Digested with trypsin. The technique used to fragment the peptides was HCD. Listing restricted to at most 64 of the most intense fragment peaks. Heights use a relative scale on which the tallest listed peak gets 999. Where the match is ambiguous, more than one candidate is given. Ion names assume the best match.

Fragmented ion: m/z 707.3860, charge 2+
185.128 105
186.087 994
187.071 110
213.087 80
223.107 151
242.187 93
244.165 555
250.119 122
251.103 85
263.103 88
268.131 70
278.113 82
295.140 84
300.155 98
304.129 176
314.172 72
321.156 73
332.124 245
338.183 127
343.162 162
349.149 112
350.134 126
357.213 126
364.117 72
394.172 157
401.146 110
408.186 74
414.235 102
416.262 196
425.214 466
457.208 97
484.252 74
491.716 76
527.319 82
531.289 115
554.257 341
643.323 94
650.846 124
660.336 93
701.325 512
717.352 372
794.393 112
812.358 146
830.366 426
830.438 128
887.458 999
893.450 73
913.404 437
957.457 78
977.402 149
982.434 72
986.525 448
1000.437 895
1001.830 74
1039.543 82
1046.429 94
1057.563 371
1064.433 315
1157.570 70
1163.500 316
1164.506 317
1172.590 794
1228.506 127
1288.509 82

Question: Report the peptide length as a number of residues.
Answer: 13 residues.

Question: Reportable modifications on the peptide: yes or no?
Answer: None to report.

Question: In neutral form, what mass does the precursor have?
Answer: 1412.757 Da, calculated as (m/z − 1.00728) × 2.

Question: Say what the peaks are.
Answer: 242.19: b2, 300.16: internal IGE, 343.16: internal DAVG, 357.21: b3, 414.24: internal KDAV, 416.26: y3, 527.32: b5, 531.29: y4, 650.85: y12^2+, 660.34: y5, 717.35: y6, 830.44: y7, 887.46: y8, 986.53: y9, 1057.56: y10, 1172.59: y11

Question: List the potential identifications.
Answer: LKDAVGIGEDQLR
Reliability: very high, 99%
Likely co-fragmented peptide: ANYSM(ox)EFESYR, 2+, precursor 706.79. Ions: 186.09: b2, 338.18: y2, 349.15: b3, 425.21: y3, 554.26: y4, 701.33: y5, 830.37: y6, 977.40: y7, 1064.43: y8